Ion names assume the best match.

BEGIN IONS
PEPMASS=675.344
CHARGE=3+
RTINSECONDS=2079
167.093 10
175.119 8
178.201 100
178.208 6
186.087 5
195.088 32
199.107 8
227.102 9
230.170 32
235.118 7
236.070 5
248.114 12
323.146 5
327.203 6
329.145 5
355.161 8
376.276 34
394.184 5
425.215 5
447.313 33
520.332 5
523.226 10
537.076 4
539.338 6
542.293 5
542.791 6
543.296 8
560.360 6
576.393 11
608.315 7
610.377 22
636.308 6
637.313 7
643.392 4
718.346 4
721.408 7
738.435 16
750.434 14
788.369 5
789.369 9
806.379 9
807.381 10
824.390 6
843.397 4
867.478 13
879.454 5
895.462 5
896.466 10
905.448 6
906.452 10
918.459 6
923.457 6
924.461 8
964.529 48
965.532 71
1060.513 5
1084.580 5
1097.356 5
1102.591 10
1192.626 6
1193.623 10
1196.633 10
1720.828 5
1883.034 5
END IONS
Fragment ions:
167.093,a2
186.087,int GAG
195.088,b2
230.170,cleaved tag
248.114,b3-H2O
323.146,b4
329.145,int AGAE
355.161,int PEQ
376.276,y1
394.184,b5
425.215,int STVH
447.313,y2
523.226,b6
542.293,y7-H2O^2
542.791,y7-H2O^2+i
543.296,y7-H2O^2+2i
608.315,a7
610.377,y3
636.308,b7
721.408,y4-NH3
738.435,y4
789.369,b15^2
806.379,b9-H2O
824.390,b9
867.478,y5
895.462,a10
905.448,b10-H2O
923.457,b10
964.529,y6
1060.513,b11
Likeliest peptide: HGAGAEISTVHPEQYAK(+229.16)
Estimated probability: 90%
PTMs: a TMT 6/10/11-plex tag on K17
Chemical formula: C86[13C]4H139N24[15N]O28
Calculated monoisotopic mass: 2023.0326 Da
Intensity explained: 49%

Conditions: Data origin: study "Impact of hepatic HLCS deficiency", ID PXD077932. The sample was obtained from Mus musculus. Conditions of this sample: run type: fraction series; material: liver; genotype: Hlcs floxed; time: 24 h fasted; tmt mix: eGFP-injected control and iCre-injected Hlcs liver knockout; fraction: 11. Digested with trypsin. Instrument used: Orbitrap Fusion Lumos. Fragmentation used: HCD.